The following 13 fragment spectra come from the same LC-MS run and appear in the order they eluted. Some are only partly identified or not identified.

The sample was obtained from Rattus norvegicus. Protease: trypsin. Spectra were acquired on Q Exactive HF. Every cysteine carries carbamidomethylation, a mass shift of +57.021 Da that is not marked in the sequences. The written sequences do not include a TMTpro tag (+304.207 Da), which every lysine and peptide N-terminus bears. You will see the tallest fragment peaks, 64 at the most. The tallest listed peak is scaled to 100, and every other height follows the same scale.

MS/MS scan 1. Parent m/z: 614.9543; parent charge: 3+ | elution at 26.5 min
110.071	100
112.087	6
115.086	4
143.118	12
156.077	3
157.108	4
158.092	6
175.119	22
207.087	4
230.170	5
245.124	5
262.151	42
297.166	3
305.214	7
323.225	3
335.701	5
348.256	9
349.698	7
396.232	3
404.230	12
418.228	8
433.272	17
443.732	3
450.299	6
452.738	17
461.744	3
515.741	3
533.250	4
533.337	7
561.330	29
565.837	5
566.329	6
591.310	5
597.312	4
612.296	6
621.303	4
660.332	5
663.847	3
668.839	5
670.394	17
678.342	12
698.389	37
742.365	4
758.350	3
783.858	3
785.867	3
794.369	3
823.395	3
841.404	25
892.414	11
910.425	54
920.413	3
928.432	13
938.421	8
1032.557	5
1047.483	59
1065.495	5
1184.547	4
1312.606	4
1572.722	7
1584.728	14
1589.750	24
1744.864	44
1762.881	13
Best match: QQHHS(+79.97)YSSLESR
Estimated probability: 99%
Peak assignments:
110.071: Imm-H
112.087: Imm-R-NH3
157.108: y1-H2O
158.092: y1-NH3
175.119: y1
245.124: y2-NH3
262.151: y2
305.214: cleaved tag
349.698: b3²⁺
418.228: b4²⁺
433.272: b1
452.738: b5-H3PO4²⁺
533.337: a2
561.330: b2
591.310: y5
621.303: b8-H3PO4²⁺
660.332: y6-H2O
670.394: a3
678.342: y6
698.389: b3
742.365: b10-H3PO4²⁺
823.395: y7-H2O
841.404: y7
910.425: y8-H3PO4
1047.483: y9-H3PO4
1184.547: y10-H3PO4
1312.606: y11-H3PO4

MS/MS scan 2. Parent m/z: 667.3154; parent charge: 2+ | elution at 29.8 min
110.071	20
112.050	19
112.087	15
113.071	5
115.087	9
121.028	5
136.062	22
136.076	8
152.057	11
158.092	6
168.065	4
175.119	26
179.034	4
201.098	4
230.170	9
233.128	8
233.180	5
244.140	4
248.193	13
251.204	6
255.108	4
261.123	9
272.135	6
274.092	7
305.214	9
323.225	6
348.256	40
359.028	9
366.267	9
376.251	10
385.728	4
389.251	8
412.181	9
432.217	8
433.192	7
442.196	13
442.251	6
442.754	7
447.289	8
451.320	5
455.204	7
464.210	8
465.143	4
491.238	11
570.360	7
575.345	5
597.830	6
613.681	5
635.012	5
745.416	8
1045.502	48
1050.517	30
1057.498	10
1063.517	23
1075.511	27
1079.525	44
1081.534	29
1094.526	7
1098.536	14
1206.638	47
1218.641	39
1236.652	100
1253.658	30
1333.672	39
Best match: AAQS(+79.97)TAMNR
Estimated probability: 60%
Runners-up: AAQST(+79.97)AMNR 30%
Peak assignments (first sequence):
112.087: Imm-R-NH3
158.092: y1-NH3
175.119: y1
272.135: y2-NH3
305.214: cleaved tag
348.256: a1
376.251: b1
447.289: b2
491.238: y4
575.345: b3
745.416: b5-H3PO4

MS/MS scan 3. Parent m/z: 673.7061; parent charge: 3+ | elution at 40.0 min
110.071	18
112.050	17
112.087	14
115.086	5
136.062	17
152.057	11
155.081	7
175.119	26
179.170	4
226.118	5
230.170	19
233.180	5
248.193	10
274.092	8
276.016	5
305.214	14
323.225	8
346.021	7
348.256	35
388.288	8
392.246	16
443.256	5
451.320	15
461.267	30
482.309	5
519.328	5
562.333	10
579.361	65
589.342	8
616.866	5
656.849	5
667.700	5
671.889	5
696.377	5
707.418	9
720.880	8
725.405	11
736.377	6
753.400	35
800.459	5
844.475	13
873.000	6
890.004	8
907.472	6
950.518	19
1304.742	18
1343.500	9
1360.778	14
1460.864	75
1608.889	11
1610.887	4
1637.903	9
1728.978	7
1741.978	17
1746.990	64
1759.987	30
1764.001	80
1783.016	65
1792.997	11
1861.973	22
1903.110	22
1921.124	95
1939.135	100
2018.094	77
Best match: SS(+79.97)PSKHQPPPIR
Estimated probability: 98%
Peak assignments:
110.071: Imm-H
112.087: Imm-R-NH3
175.119: y1
305.214: cleaved tag
392.246: b1
461.267: b2-H3PO4
482.309: y4
562.333: y5-NH3
579.361: y5
656.849: b6²⁺
667.700: parent-H2O³⁺
671.889: b7-H3PO4²⁺
707.418: y6
720.880: b7²⁺
844.475: y7
1460.864: y10

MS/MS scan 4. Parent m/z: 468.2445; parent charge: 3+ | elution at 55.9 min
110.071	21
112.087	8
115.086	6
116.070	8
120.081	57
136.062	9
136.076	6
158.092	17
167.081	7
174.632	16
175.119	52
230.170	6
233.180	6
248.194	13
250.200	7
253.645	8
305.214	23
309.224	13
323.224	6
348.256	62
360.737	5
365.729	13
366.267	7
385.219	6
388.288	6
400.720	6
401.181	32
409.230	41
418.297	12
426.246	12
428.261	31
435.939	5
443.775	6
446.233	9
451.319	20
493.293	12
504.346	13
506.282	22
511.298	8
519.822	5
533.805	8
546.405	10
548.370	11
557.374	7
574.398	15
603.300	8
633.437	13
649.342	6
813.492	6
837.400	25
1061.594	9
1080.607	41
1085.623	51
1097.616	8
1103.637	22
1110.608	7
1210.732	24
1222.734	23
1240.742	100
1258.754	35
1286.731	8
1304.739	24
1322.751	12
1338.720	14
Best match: LRSS(+79.97)M(+15.99)PGVR
Estimated probability: 55%
Runners-up: LRS(+79.97)SM(+15.99)PGVR 45%
Peak assignments (first sequence):
112.087: Imm-R-NH3
158.092: y1-NH3
175.119: y1
305.214: cleaved tag
365.729: b4-H3PO4²⁺
418.297: b1
428.261: y4
511.298: y5-CH4SO
546.405: a2
557.374: b2-NH3
574.398: b2
633.437: a3

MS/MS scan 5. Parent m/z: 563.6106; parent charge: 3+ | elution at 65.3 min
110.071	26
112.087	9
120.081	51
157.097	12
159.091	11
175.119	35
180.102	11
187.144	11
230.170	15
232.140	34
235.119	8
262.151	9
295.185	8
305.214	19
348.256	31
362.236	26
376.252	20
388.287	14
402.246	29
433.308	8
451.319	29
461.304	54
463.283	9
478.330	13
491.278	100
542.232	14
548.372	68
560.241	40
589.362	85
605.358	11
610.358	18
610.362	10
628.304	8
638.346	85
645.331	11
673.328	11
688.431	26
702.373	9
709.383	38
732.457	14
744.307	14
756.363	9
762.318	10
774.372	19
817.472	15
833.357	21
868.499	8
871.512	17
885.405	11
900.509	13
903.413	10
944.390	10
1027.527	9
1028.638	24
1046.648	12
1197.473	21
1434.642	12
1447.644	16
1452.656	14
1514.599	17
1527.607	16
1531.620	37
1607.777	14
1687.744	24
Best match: GVQVETISS(+79.97)GDGR
Estimated probability: 55%
Runners-up: GVQVETIS(+79.97)SGDGR 40%
Peak assignments (first sequence):
112.087: Imm-R-NH3
175.119: y1
232.140: y2
305.214: cleaved tag
362.236: b1
433.308: a2
461.304: b2
560.241: y6-H3PO4
589.362: b3
673.328: y7-H3PO4
688.431: b4
774.372: y8-H3PO4
817.472: b5
900.509: b6-H2O
903.413: y9-H3PO4

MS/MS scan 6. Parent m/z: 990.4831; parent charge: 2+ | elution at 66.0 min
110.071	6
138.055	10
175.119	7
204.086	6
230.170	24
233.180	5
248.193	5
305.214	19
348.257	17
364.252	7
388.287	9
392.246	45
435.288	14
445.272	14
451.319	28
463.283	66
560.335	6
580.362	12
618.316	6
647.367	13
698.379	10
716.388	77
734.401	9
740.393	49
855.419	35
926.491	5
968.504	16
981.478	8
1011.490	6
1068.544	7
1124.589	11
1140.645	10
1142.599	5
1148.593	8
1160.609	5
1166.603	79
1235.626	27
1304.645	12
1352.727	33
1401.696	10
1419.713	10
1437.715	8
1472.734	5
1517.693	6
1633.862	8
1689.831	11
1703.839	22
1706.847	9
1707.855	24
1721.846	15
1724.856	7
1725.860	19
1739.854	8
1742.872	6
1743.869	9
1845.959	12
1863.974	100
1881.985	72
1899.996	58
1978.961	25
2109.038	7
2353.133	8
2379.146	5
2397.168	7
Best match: SAPSS(+79.97)PTLDCEK
Estimated probability: 98%
Peak assignments:
305.214: cleaved tag
364.252: a1
392.246: b1
435.288: a2
445.272: b2-H2O
451.319: y1
463.283: b2
560.335: b3
580.362: y2
618.316: y8-H3PO4²⁺
647.367: b4
716.388: b5-H3PO4
740.393: y3
855.419: y4
968.504: y5
981.478: parent-H2O²⁺
1142.599: b9-H3PO4
1148.593: y7-H2O
1166.603: y7
1235.626: y8-H3PO4
1419.713: y10-H3PO4
1517.693: y10

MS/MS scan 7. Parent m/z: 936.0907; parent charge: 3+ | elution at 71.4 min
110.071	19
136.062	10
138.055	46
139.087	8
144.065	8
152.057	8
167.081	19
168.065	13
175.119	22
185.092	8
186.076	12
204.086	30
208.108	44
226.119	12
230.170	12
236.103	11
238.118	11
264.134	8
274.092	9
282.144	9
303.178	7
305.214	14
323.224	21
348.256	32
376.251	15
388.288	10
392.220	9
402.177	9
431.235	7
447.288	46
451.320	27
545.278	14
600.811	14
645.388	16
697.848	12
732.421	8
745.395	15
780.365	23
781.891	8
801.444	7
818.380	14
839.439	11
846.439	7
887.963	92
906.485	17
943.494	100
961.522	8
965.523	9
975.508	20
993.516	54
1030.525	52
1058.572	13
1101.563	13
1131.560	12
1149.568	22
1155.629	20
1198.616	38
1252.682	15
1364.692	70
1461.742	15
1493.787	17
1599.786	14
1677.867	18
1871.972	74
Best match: AAPTSSSSSS(+79.97)PPS(+79.97)PASPTSLNQGAR
Estimated probability: 95%
Runners-up: AAPTSSSSS(+79.97)SPPS(+79.97)PASPTSLNQGAR 5%
Peak assignments (first sequence):
167.081: int(SP-H2O)
175.119: y1
185.092: int(SP)
303.178: y3
305.214: cleaved tag
348.256: a1
376.251: b1
431.235: y4
447.288: b2
545.278: y5
645.388: b4
732.421: b5
745.395: y7
780.365: y15²⁺
801.444: b6-H2O
846.439: y8
906.485: b7
943.494: y9
965.523: a8
975.508: b8-H2O
993.516: b8
1030.525: y10
1101.563: y11
1149.568: b10-H3PO4
1198.616: y12
1364.692: y14-H3PO4
1461.742: y15-H3PO4

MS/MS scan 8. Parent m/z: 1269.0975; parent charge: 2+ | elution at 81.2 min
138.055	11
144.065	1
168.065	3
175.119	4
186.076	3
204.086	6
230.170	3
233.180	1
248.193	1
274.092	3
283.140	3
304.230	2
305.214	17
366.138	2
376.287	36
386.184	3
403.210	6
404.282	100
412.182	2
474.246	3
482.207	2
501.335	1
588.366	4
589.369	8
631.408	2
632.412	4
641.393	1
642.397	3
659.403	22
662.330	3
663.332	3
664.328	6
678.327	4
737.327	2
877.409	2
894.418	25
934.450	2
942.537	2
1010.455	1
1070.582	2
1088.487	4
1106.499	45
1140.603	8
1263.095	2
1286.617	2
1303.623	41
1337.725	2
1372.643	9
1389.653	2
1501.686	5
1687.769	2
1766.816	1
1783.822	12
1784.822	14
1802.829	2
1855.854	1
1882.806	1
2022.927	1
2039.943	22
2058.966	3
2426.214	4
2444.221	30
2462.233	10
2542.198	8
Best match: VPSAPGQES(+79.97)PVPDTESTAPMR
Estimated probability: 70%
Runners-up: VPSAPGQESPVPDT(+79.97)ESTAPMR 15%
Peak assignments (first sequence):
175.119: y1
283.140: int(PGQ)
305.214: cleaved tag
376.287: a1
386.184: y3-NH3
403.210: y3
404.282: b1
412.182: int(PGQE)
474.246: y4
501.335: b2
588.366: b3
631.408: a4
641.393: b4-H2O
659.403: b4
662.330: y6
1070.582: b8

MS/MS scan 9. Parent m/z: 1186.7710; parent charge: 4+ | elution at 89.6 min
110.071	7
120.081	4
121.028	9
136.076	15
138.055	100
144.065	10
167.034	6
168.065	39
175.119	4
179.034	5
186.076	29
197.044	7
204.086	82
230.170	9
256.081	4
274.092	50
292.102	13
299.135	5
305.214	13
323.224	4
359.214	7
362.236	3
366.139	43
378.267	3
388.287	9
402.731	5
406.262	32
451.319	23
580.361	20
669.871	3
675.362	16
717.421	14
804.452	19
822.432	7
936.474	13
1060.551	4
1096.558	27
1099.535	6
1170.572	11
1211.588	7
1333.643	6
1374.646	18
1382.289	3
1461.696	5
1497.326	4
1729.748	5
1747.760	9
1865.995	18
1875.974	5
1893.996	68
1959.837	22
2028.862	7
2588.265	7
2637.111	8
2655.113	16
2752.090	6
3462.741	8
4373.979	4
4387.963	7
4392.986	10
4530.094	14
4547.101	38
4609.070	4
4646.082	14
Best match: TPGDFNYAYQKPES(+79.97)TTES(+79.97)PDEEDYDYESHEK
Estimated probability: 45%
Runners-up: TPGDFNYAYQKPEST(+79.97)TES(+79.97)PDEEDYDYESHEK 25%; TPGDFNYAYQKPESTT(+79.97)ES(+79.97)PDEEDYDYESHEK 25%
Peak assignments (first sequence):
110.071: Imm-H
120.081: Imm-F
136.076: Imm-Y
305.214: cleaved tag
359.214: y3²⁺
378.267: a1
402.731: y4²⁺
406.262: b1
451.319: y1
580.361: y2
675.362: b4
717.421: y3
804.452: y4
822.432: b5
936.474: b6
1060.551: b13²⁺
1096.558: y6
1099.535: b7
1170.572: b8
1211.588: y7
1333.643: b9
1374.646: y8
1461.696: b10
1729.748: y11-H2O
1747.760: y11
1865.995: a11
1875.974: b11-H2O
1893.996: b11
1959.837: y13
2028.862: y14-H3PO4

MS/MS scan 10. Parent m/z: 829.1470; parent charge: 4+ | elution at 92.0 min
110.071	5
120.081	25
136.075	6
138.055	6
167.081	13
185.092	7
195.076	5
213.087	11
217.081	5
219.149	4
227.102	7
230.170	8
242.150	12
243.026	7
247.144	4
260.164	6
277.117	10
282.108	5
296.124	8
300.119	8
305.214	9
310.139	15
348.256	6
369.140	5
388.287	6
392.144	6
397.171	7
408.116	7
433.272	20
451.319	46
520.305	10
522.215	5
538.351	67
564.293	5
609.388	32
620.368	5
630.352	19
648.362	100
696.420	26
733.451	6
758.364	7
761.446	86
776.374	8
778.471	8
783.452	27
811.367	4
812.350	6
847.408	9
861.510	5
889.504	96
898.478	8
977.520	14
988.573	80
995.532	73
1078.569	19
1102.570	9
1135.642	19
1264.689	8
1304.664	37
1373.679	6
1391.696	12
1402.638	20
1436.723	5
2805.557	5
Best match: QSQIQVFEDGADTTSPET(+79.97)PDSSASK
Estimated probability: 98%
Peak assignments:
120.081: Imm-F
167.081: int(SP-H2O)
185.092: int(SP)
213.087: int(PD)
217.081: int(DT)
219.149: int(VF-CO)
227.102: int(PE)
242.150: int(QI)
247.144: int(VF)
277.117: int(FE)
282.108: int(PDS-H2O)
300.119: int(PDS)
305.214: cleaved tag
392.144: int(FED)
408.116: int(PET(+79.97))
433.272: b1
451.319: y1
520.305: b2
538.351: y2
609.388: y3
620.368: a3
630.352: b3-H2O
648.362: b3
696.420: y4
733.451: a4
761.446: b4
783.452: y5
861.510: a5
889.504: b5
898.478: y6
977.520: y7-H2O
988.573: b6
995.532: y7
1078.569: y8-H3PO4
1135.642: b7
1264.689: b8
1304.664: y10-H3PO4
1391.696: y11-H3PO4
1402.638: y10
1436.723: b10

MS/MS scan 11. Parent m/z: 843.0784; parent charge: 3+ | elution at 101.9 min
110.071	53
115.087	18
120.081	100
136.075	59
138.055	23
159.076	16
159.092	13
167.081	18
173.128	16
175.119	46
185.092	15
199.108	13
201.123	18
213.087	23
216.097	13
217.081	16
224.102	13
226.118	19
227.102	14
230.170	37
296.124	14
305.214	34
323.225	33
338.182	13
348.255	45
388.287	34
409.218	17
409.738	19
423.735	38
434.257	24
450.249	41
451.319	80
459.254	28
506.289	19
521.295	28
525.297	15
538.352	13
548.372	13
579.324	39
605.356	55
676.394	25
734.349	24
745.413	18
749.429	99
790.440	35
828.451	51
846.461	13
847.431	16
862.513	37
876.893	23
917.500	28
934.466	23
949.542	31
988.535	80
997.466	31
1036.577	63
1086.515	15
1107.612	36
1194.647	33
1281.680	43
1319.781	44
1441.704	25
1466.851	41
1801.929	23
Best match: SNVAS(+79.97)TAACSSASSLGLGLAYR
Estimated probability: 95%
Peak assignments:
136.075: Imm-Y
159.076: int(SA)
173.128: int(SL-CO)
175.119: y1
201.123: int(SL)
305.214: cleaved tag
338.182: y2
409.218: y3
506.289: b2
579.324: y5
605.356: b3
676.394: b4
745.413: b5-H3PO4
749.429: y7
846.461: b6-H3PO4
862.513: y8
917.500: b7-H3PO4
949.542: y9
988.535: b8-H3PO4
997.466: b7-H2O
1036.577: y10
1086.515: b8
1107.612: y11
1194.647: y12
1281.680: y13
1441.704: y14

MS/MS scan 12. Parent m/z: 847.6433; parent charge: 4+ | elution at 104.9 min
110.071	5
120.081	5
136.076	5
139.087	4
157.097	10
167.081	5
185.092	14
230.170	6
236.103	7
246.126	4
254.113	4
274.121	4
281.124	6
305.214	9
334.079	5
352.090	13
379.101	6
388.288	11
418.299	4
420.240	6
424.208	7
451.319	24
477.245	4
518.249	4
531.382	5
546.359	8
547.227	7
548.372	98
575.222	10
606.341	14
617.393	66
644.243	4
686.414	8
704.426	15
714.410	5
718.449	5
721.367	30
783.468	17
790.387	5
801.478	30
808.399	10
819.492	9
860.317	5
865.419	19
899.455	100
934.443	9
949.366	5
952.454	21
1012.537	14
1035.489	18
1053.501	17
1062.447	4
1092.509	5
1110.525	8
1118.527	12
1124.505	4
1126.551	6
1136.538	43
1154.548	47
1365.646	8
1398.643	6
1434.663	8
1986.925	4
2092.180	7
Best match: DSVDSGSTTPNS(+79.97)PVSESALCIPSS(+79.97)PK
Estimated probability: 65%
Runners-up: DSVDSGSTTPNSPVSES(+79.97)ALCIPSS(+79.97)PK 15%; DSVDSGSTTPNSPVS(+79.97)ESALCIPSS(+79.97)PK 15%
Peak assignments (first sequence):
157.097: int(PS-CO)
167.081: int(PS-H2O)
185.092: int(PS)
246.126: int(LC-CO)
274.121: int(LC)
305.214: cleaved tag
334.079: int(PSS(+79.97)-H2O)
352.090: int(PSS(+79.97))
379.101: int(PNS(+79.97))
420.240: b1
451.319: y1
548.372: y2
575.222: int(PNS(+79.97)PV)
606.341: b3
617.393: y3-H3PO4
704.426: y4-H3PO4
721.367: b4
790.387: b5-H2O
801.478: y5-H3PO4
808.399: b5
865.419: b6
899.455: y5
934.443: b7-H2O
952.454: b7
1012.537: y6
1035.489: b8-H2O
1053.501: b8
1126.551: a9
1136.538: b9-H2O
1154.548: b9
1365.646: b11
1434.663: b12-H3PO4

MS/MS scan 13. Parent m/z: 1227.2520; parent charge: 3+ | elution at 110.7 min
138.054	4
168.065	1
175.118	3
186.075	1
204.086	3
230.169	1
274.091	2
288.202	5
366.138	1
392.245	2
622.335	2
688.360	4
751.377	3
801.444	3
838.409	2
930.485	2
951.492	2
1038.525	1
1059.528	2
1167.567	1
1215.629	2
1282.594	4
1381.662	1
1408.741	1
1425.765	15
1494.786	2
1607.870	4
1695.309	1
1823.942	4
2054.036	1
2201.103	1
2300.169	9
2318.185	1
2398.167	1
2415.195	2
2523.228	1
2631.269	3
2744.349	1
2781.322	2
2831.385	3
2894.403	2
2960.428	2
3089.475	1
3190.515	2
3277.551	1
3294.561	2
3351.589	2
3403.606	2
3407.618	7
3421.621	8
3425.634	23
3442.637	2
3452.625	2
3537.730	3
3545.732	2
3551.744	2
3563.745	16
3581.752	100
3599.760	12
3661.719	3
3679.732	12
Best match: STEESLSEDVFTESELS(+79.97)PIREELPSSELR
Estimated probability: 98%
Peak assignments:
175.118: y1
288.202: y2
392.245: b1
622.335: b3
688.360: y6
751.377: b4
801.444: y7
838.409: b5
930.485: y8
951.492: b6
1038.525: b7
1059.528: y9
1167.567: b8
1215.629: y10
1282.594: b9
1381.662: b10
1408.741: y12-NH3
1425.765: y12
1494.786: y13-H3PO4
1607.870: y14-H3PO4
1823.942: y16-H3PO4
2054.036: y18-H3PO4
2201.103: y19-H3PO4
2300.169: y20-H3PO4
2415.195: y21-H3PO4
2523.228: b20-H3PO4
2631.269: y23-H3PO4
2744.349: y24-H3PO4
2781.322: b22-H3PO4
2831.385: y25-H3PO4
2894.403: b23-H3PO4
2960.428: y26-H3PO4
3190.515: y28-H3PO4
3294.561: b27-H3PO4
3407.618: b28-H3PO4
3679.732: parent